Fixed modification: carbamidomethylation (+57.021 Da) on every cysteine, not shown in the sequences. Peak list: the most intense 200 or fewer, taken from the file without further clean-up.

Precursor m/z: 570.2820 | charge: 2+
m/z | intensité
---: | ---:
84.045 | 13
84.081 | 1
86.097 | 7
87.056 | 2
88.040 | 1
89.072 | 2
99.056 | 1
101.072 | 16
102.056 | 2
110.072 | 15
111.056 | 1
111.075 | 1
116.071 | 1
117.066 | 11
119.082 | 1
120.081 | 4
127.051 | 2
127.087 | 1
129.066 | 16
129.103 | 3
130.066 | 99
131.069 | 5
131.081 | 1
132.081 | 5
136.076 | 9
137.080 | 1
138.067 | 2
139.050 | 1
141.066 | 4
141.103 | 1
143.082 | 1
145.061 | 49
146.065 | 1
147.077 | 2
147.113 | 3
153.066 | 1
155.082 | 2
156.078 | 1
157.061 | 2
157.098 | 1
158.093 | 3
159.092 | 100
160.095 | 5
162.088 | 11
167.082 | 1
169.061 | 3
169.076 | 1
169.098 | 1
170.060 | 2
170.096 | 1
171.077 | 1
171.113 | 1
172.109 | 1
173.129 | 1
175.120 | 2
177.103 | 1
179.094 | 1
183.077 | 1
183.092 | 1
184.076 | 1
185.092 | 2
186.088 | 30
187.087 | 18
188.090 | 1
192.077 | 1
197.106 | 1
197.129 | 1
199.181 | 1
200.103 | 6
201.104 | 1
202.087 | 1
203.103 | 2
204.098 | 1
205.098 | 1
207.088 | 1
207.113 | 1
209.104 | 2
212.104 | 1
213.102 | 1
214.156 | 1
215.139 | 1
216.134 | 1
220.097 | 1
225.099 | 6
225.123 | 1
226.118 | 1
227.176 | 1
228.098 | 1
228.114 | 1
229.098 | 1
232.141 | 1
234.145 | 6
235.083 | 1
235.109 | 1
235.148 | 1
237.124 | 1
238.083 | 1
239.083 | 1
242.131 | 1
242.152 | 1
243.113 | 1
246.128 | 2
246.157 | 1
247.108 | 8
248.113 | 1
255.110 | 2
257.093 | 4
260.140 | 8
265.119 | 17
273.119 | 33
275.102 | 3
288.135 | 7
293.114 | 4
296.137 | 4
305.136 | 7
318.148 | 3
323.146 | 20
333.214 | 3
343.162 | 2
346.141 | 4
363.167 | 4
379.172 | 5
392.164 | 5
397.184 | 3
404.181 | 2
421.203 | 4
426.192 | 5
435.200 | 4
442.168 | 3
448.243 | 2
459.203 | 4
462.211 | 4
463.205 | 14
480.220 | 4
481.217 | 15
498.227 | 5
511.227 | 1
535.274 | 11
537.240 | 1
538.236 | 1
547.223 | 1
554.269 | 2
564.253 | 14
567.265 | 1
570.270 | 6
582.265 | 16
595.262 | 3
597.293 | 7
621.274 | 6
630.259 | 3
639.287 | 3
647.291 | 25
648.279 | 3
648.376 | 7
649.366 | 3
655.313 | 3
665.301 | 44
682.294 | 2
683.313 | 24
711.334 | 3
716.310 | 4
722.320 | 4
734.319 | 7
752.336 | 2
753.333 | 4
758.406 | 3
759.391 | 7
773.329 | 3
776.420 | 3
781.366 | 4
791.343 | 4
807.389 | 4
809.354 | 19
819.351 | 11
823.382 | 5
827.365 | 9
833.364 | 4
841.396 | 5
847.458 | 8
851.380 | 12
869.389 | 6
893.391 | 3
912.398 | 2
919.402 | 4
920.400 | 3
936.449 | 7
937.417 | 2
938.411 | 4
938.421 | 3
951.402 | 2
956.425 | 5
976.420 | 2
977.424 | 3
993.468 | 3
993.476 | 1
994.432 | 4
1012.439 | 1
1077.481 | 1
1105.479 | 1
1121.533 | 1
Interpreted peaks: y1 +K at 147.113, y2 +S at 234.145, y3 +V at 333.214, y4 +D at 448.243, y5 +S at 535.274, y7 +QL at 776.420, y8 +A at 847.458, b2 +EY at 293.114, b9 at 993.468, y1-H2O at 129.103, y2-H2O at 216.134, y7-H2O at 758.406, y7-NH3 at 759.391, b2-H2O at 275.102, b3-H2O at 346.141, b9-NH3 at 976.420, a1 at 102.056, a2 at 265.119, imm. E-H2O at 84.045, imm. K-NH3 at 84.081, imm. L/I at 86.097, imm. D at 88.040, imm. Q at 101.072, imm. Y at 136.076, imm. Y isotope at 137.080, y2 isotope at 235.148, b9-NH3 isotope at 977.424
Rank 1: EYAQLSDVSK
ID confidence: 90%
Formula: C49H78N12O19
Theoretical neutral mass: 1138.5506 Da
Precursor mass error: -1.0 ppm
Bond coverage: 7 of 9
Species: Enterobacter cloacae
Residues whose order the peaks leave open: E1-Y2, Q4-L5

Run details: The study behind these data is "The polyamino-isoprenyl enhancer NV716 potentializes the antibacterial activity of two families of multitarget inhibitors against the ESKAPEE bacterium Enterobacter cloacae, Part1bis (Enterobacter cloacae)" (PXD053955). The material is from Enterobacter cloacae. Experimental condition: strain: ATCC 23355; material: cell lysate; extract: streptavidin enrichment of click-labelled proteins. Enzymatic digestion was performed using trypsin. The experiment used Q Exactive Plus as its mass spectrometer. Fragment m/z values are singly charged equivalents where a charge could be assigned, and as recorded otherwise.